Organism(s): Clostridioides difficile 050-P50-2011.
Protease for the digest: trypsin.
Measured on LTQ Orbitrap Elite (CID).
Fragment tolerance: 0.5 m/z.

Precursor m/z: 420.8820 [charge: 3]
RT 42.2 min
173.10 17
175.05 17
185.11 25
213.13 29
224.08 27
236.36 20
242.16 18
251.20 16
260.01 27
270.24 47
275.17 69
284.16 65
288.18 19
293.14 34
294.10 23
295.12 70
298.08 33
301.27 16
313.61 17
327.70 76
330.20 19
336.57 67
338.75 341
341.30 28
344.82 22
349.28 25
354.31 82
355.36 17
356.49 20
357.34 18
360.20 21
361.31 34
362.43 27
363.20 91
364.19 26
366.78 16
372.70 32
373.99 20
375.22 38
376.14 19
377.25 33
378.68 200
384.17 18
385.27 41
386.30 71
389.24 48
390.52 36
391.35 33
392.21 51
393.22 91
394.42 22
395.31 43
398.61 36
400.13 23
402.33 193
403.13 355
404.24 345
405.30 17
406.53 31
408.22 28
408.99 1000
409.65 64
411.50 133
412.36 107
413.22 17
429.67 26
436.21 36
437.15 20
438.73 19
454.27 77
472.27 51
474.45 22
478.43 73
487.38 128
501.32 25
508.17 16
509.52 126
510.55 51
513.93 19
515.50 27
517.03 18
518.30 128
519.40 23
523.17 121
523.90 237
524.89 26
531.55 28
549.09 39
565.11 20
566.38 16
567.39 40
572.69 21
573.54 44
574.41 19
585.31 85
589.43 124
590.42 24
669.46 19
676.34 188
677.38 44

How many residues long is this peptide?
12 residues long.

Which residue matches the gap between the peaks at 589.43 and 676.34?
With a residue mass of 87.03, serine (S) matches the gap of 86.91.

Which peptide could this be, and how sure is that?
ESAPSLSAEELK (prob. 99%)

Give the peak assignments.
y6(2+) = 338.75, y6 = 676.34, y4 = 518.30, y9(2+) = 487.38, y5 = 589.43, y10(2+) = 523.17, b8-H2O(2+) = 363.20, b6 = 585.31, b5 = 472.27, y3 = 389.24, y6 isotope = 677.38, b4 = 385.27, y5 isotope = 590.42, y4 isotope = 519.40

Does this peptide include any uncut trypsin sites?
There are none.

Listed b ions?
b4, b5 and b6.